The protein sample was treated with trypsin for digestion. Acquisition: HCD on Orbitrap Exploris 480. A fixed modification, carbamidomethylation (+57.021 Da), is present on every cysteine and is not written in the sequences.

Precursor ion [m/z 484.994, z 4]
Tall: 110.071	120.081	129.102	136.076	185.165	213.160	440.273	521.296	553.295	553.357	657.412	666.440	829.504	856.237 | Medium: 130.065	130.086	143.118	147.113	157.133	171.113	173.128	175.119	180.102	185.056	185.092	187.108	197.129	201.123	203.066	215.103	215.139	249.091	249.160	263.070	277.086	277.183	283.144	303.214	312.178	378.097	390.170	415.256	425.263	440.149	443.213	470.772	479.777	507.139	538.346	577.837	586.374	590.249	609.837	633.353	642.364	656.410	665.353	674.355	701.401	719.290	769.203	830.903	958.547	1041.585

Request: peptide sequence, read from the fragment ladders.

Precursor neutral mass is 1935.947 Da (m/z 484.994, charge state 4+).

The y ions, taken from the C-terminus, build up from water plus a proton (19.018):
y1 147.113: +128.095 = K
y2 303.214: +156.101 = R
y3 440.273: +137.059 = H
y4 553.357: +113.084 = L/I
y5 666.440: +113.083 = L/I
y6 829.504: +163.064 = Y
y7 958.547: +129.043 = E
Whole peptide (MH+) minus the last y ion: 978.41 = an unresolved gap

The b ladder begins at 1.007 (a proton) and is read from the N-terminus:
b2 213.160: +212.153 = possibly L/I + V
b4 443.213: +230.053 = tentatively D + D
b5 590.249: +147.036 = M(+15.99)
b6 719.290: +129.041 = E

b 719.290 plus y 958.547 differs from the neutral mass plus two protons by 260.12 = possibly L/I + M(+15.99), or P + Y

These singly charged ions give only part of the sequence: [gap 212.153][gap 230.053]M[+15.9949]E[gap 260.12]EYLLHRK. Read L as L or I.

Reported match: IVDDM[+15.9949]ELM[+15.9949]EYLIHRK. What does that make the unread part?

The gap of 212.153 is IV, calculated 212.152.
The gap of 230.053 is DD, calculated 230.054.
The gap of 260.12 is LM[+15.9949], calculated 260.119.
The whole peptide comes to 1935.943 Da, against 1935.947 measured.

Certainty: 0.99
Identified fragments:
* 136.076 = Imm-Y
* 185.165 = a2
* 440.273 = y3
* 553.357 = y4
* 666.440 = y5
* 553.295 = y8^2
* 129.102 = y1-18
* 829.504 = y6
* 213.160 = b2
* 521.296 = y8-64^2
* 110.071 = Imm-H
* 147.113 = y1
* 277.086 = internal M[+15.9949]E
* 443.213 = b4
* 958.547 = y7
* 303.214 = y2
* 378.097 = internal DDM[+15.9949]
* 440.149 = internal M[+15.9949]EY
* 609.837 = y9^2
* 577.837 = y9-64^2
* 507.139 = internal DDM[+15.9949]E
* 130.086 = y1-17
* 719.290 = b6
* 415.256 = y6^2
* 479.777 = y7^2
* 665.353 = y10-18^2
* 187.108 = internal VD-28
* 215.103 = internal VD
* 470.772 = y7-18^2
* 277.183 = y4^2
* 674.355 = y10^2
* 590.249 = b5
* 1041.585 = y8-64
* 390.170 = internal M[+15.9949]EL
* 642.364 = y10-64^2
* 249.091 = internal M[+15.9949]E-28
* 263.070 = internal DM[+15.9949]